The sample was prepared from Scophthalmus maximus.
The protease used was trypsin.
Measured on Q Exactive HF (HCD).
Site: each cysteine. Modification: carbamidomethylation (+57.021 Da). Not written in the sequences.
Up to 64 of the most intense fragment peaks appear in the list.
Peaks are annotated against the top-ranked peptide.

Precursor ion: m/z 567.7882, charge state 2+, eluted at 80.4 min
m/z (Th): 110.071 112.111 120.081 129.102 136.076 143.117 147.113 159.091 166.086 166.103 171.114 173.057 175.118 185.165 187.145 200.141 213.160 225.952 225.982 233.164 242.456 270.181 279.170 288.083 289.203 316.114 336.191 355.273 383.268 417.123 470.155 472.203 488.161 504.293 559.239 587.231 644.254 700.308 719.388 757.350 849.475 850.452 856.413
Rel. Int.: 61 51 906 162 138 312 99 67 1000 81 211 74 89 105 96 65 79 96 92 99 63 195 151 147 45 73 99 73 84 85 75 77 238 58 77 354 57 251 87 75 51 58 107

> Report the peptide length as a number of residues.
Length: 11 residues.

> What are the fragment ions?
166.086 is y1 +F; 279.170 is y2 +L; 336.191 is y3 +G; 173.057 is b2 +DG; 288.083 is b3 +D; 417.123 is b4 +E; 488.161 is b5 +A; 587.231 is b6 +V; 700.308 is b7 +I; 856.413 is b9 +VG; 470.155 is b5-H2O; 559.239 is a6; 143.117 is int(AV-CO); 171.114 is int(AV); 185.165 is int(VI-CO); 213.160 is int(VI); 270.181 is int(IVG); 316.114 is int(DEA); 383.268 is int(AVIV); 120.081 is imm. F

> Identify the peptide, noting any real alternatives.
#1 DGDEAVIVGLF, 99%

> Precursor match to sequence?
The calculated m/z comes out at 567.7875, for an error of +1.2 ppm.

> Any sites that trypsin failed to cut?
Zero.